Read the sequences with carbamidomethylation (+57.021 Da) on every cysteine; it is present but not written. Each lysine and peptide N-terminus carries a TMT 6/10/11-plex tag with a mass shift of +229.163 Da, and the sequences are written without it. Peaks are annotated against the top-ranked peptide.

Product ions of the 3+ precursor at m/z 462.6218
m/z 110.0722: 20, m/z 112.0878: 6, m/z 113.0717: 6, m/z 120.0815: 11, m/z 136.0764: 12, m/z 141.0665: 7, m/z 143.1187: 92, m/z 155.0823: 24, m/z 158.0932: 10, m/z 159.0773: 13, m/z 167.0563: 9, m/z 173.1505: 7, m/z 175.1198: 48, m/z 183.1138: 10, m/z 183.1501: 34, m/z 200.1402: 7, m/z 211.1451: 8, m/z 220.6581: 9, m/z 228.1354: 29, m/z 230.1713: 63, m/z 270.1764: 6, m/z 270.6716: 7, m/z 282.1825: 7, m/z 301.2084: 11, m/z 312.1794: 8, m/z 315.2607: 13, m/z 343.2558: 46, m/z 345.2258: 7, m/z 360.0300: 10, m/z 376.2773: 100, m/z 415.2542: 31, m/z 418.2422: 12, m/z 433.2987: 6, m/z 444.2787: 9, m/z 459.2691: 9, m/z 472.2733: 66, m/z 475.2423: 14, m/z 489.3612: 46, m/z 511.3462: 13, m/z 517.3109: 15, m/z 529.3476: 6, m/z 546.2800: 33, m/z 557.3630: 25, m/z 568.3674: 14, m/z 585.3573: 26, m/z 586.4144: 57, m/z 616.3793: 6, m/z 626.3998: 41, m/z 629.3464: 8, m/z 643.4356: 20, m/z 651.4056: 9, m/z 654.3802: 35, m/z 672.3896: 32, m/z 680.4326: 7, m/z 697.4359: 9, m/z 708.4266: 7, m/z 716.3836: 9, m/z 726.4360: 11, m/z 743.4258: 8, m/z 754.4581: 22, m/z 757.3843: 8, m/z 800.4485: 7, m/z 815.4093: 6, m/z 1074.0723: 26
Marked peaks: 230.1713 tag ion | 301.2084 b(1) | 376.2773 y(1) | 415.2542 b(2) | 444.2787 a(3) | 472.2733 b(3) | 489.3612 y(2) | 557.3630 a(4) | 585.3573 b(4) | 586.4144 y(3) | 643.4356 y(4) | 654.3802 b(5)-H2O | 672.3896 b(5) | 743.4258 b(6) | 800.4485 b(7)
Ranked matches: {"ANGISAGPIK": "almost certain"}
Monoisotopic mass: 1384.8444 Da | Error: -0.6 ppm | Share of listed intensity explained: 41% | Protein's organism: Cupriavidus necator | Neutral mass: 1384.844 Da | Stretches of unproven order: none

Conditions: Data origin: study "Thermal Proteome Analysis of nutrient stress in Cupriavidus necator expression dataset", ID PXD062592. The analysed material came from Cupriavidus necator H16. Sample details: strain: H16; material: cells. The digest was prepared with trypsin. Tandem mass spectra were obtained on Q Exactive. Fragment peaks have been charge-reduced to 1+ wherever their charge could be determined.